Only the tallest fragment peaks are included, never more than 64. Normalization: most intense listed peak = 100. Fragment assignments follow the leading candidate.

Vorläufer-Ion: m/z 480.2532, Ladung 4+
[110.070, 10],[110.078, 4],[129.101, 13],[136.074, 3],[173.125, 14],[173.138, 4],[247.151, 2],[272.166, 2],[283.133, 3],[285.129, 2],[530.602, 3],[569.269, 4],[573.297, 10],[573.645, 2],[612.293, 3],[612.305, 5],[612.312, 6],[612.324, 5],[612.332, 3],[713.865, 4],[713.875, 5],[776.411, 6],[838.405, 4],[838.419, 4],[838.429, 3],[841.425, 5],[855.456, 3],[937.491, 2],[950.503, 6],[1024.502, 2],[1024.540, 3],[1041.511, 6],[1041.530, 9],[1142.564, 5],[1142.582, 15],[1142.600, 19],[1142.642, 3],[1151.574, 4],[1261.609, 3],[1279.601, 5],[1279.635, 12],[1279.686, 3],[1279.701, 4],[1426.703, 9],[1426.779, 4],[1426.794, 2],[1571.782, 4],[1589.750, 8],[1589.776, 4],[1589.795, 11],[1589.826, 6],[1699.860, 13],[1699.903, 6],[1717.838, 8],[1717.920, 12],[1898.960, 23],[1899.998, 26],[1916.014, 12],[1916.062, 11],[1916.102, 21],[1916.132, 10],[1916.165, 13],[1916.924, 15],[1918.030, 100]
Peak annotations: 612.312 y6, 855.456 y8 +SR, 1041.530 y10 +SV, 1142.600 y11 +T, 1279.635 y12 +H, 1426.703 y13 +F, 713.865 y13^2, 1589.776 y14 +Y, 530.602 y14^3, 573.297 y15^3 +K, 776.411 b6, 838.419 y8-NH3, 937.491 y9-NH3, 1024.502 y10-NH3, 1571.782 y14-H2O, 1699.860 y15-H2O, 173.125 a2, 110.070 immonium H, 136.074 immonium Y
Ranked matches:
#1 SLKYFHTSVSRPGRGEP 99%
Modified residues: none | Monoisotopic mass: 1916.9857 Da | Share of listed intensity explained: 25% | Species: Homo sapiens | Observed mass: 1916.984 Da

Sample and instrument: The sample is from Homo sapiens. Sample details: run type: fraction series; strain: IHW09052; material: HLA-homozygous B lymphoblastoid cells; medium: RPMI with 15% fetal bovine serum and sodium pyruvate; extract: HLA-DQ-bound peptides (SPVL3 antibody affinity eluate); fraction: RP-HPLC fraction 19. The peptides went into the measurement without being digested by a protease. Acquired on TripleTOF 5600.